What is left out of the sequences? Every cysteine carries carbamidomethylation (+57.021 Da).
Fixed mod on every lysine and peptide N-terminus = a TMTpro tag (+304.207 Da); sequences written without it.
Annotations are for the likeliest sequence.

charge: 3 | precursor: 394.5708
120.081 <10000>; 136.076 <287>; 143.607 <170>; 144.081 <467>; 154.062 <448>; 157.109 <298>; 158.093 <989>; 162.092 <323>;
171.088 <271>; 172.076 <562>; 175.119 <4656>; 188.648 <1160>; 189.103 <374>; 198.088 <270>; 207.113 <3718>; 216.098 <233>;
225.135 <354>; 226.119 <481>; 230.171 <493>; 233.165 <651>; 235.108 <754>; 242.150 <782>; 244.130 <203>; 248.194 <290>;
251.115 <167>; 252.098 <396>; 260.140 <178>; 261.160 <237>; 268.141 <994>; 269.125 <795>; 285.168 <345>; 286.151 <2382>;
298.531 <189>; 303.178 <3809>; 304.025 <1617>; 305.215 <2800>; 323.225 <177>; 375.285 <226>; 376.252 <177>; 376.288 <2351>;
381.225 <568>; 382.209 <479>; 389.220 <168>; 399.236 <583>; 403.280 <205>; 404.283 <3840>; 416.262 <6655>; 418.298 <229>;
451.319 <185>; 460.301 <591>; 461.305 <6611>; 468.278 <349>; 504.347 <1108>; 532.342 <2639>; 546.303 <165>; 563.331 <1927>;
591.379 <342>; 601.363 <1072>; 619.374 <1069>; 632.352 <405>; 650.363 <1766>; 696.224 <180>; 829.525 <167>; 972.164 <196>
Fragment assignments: [(175.119, "y_1"), (303.178, "y_2"), (416.262, "y_3"), (563.331, "y_4"), (650.363, "y_5"), (404.283, "b_1"), (461.305, "b_2"), (532.342, "b_3"), (619.374, "b_4"), (157.109, "y_1-18"), (158.093, "y_1-17"), (285.168, "y_2-18"), (286.151, "y_2-17"), (399.236, "y_3-17"), (546.303, "y_4-17"), (632.352, "y_5-18"), (601.363, "b_4-18"), (376.288, "a_1"), (504.347, "a_3"), (591.379, "a_4"), (198.088, "internal GAS-18"), (207.113, "internal SF-28"), (216.098, "internal GAS"), (233.165, "internal FL-28"), (235.108, "internal SF"), (242.150, "internal LQ"), (261.160, "internal FL"), (389.220, "internal FLQ"), (120.081, "imm(F)"), (305.215, "whole tag")]
Call: VGASFLQR
Confidence in the match: 0.99
Modifications: only the fixed ones | Chemical formula: C47[13C]7H89N13[15N]2O14 | Calculated monoisotopic mass: 1180.6889 Da | Precursor mass error: +1.4 ppm | Matched intensity: 82% | Backbone bonds with an ion: 7 of 7 | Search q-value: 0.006 | Measured neutral mass: 1180.691 Da

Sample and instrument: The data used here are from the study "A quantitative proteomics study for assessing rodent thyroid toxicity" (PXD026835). The sample under study is from Rattus norvegicus. Experimental condition: strain: Wistar (RjHan:WI), male; material: liver; fraction: 1. Protease: trypsin. Peptides were fragmented with HCD and the spectra were recorded on Q Exactive HF.